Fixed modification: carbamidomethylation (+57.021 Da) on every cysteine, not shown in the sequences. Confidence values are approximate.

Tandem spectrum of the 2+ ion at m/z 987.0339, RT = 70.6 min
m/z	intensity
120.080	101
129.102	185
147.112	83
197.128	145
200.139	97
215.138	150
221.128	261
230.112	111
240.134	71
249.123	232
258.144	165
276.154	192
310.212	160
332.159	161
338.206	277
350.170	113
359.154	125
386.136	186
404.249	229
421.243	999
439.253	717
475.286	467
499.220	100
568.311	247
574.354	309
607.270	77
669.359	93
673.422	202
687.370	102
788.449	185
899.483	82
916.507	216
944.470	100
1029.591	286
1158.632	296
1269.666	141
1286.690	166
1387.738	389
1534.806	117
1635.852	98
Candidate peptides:
1. [Gln->pyro-Glu]-QLITFTQELQDVVAKEK	99%
Modifications: cyclisation to pyroglutamate on the N-terminus
Chemical formula: C89H145N21O29
Theoretical neutral mass: 1972.0517 Da
Mass error: +0.8 ppm
Explained intensity: 95%
Bonds covered: 14 of 16
Source protein: Titin (TTN, Q8WZ42)
Neutral mass: 1972.053 Da
Labelled peaks: 147.112 = y1; 276.154 = y2; 404.249 = y3; 475.286 = y4; 574.354 = y5; 673.422 = y6; 788.449 = y7; 916.507 = y8; 1029.591 = y9; 1158.632 = y10; 1286.690 = y11; 1387.738 = y12; 1534.806 = y13; 1635.852 = y14; 338.206 = b3; 439.253 = b4; 687.370 = b6; 944.470 = b8; 129.102 = y1-18; 258.144 = y2-18; 899.483 = y8-17; 1269.666 = y11-17; 421.243 = b4-18; 568.311 = b5-18; 669.359 = b6-18; 197.128 = a2; 310.212 = a3; 200.139 = internal AK; 215.138 = internal IT; 221.128 = internal TF-28; 230.112 = internal TQ; 249.123 = internal TF; 332.159 = internal TFT-18; 350.170 = internal TFT; 359.154 = internal TQE; 120.080 = imm. F

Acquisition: The sample originates from Homo sapiens. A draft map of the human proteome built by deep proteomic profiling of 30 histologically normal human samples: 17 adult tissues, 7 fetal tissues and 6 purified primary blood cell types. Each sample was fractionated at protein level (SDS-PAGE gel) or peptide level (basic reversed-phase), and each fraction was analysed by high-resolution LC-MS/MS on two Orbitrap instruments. Recorded for this sample: clinical group: histologically normal; time: fetal; material: heart; extract: basic reversed-phase peptide fractionation; method: basic reversed-phase fractionation, LTQ Orbitrap Elite; fraction: 14. Proteins were cut into peptides with trypsin. Frag. method: HCD.